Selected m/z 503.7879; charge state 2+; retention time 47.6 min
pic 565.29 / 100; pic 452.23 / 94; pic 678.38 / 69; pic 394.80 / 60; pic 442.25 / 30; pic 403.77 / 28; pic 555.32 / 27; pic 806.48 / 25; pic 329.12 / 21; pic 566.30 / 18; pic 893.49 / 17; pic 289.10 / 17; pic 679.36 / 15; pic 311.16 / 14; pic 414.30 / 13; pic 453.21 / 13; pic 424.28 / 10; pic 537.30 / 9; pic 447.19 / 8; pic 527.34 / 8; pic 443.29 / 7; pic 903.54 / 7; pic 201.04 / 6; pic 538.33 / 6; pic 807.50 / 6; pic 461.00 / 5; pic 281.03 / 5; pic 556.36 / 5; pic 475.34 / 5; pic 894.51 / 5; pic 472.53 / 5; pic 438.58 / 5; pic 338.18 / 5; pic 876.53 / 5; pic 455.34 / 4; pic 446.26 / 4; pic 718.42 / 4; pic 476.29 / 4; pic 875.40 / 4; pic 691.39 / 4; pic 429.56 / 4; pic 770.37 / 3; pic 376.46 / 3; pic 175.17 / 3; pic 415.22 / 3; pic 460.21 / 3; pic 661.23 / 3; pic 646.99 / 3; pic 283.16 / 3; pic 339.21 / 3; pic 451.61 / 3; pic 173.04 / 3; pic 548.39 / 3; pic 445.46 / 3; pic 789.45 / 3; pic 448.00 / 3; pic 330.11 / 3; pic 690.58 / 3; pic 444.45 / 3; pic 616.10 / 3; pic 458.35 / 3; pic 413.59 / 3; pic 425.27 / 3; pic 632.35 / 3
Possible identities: {"ISQILYNR": "99%"}
Monoisotopic mass: 1005.5607 Da; Error: +0.5 ppm; Share of listed intensity explained: 77%; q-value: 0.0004; Protein match: Hypoxanthine phosphoribosyltransferase (hpt, Q601T4); Species: Mesomycoplasma hyopneumoniae; Peptide ends: one end was not made by the enzyme; Residues whose order the peaks leave open: none
Peak identities:
- 175.17: y1
- 289.10: y2
- 452.23: y3
- 565.29: y4
- 283.16: y4(2+)
- 678.38: y5
- 806.48: y6
- 403.77: y6(2+)
- 893.49: y7
- 447.19: y7(2+)
- 201.04: b2
- 329.12: b3
- 442.25: b4
- 555.32: b5
- 718.42: b6
- 789.45: y6-17
- 875.40: y7-18
- 876.53: y7-17
- 311.16: b3-18
- 424.28: b4-18
- 537.30: b5-18
- 173.04: a2
- 414.30: a4
- 527.34: a5
- 443.29: b4+i
- 453.21: y3+i
- 556.36: b5+i
- 566.30: y4+i
- 679.36: y5+i
- 807.50: y6+i
- 894.51: y7+i

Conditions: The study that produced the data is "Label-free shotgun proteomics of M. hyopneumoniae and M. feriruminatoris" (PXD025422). The study's record names Mesomycoplasma hyopneumoniae 232 and Mycoplasma feriruminatoris. Experimental condition: strain: 232; material: cells; medium: Hayflick medium without glucose with 0.5% sodium pyruvate; time: 48 h growth. Proteolysis was carried out with trypsin. Instrument = LTQ Orbitrap Velos; fragmentation = CID. Low-resolution MS/MS; allow 0.5 m/z on fragment masses.